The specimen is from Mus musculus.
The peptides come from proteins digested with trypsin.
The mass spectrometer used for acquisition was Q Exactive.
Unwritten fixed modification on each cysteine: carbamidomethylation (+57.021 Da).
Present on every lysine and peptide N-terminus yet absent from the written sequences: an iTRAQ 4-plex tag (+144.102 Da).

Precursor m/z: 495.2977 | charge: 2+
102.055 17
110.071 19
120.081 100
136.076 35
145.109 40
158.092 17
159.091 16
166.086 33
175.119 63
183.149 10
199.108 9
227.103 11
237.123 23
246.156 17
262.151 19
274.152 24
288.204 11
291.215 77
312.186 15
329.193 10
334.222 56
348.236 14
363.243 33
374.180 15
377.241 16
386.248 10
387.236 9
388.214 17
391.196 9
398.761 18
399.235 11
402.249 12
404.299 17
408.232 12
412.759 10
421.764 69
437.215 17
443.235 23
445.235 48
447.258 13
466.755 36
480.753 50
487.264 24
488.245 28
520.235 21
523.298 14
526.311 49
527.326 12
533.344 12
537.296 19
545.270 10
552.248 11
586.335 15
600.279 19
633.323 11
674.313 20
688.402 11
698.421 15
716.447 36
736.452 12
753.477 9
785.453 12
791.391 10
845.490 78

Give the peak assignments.
166.09 (y1 +F), 237.12 (y2 +A), 447.26 (y4 +PL), 716.45 (y6 +IR), 274.15 (b1 +E), 387.24 (b2 +I), 753.48 (b5 +RPL), 377.24 (b5^2), 412.76 (b6^2 +A), 586.34 (y5-NH3), 526.31 (b3-NH3), 312.19 (b4-NH3^2), 736.45 (b5-NH3), 246.16 (a1), 102.06 (Imm-E), 120.08 (Imm-F), 145.11 (cleaved tag)

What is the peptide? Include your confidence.
EIRPLAF
Match probability: 90%

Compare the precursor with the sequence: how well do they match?
Since the calculated m/z is 495.2987, the error works out to -1.9 ppm.

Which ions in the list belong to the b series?
b1, b2, b5 and b6.

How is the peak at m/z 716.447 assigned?
The signal at m/z 716.447 corresponds to y6, namely the last 6 residues (IRPLAF), charge 1+.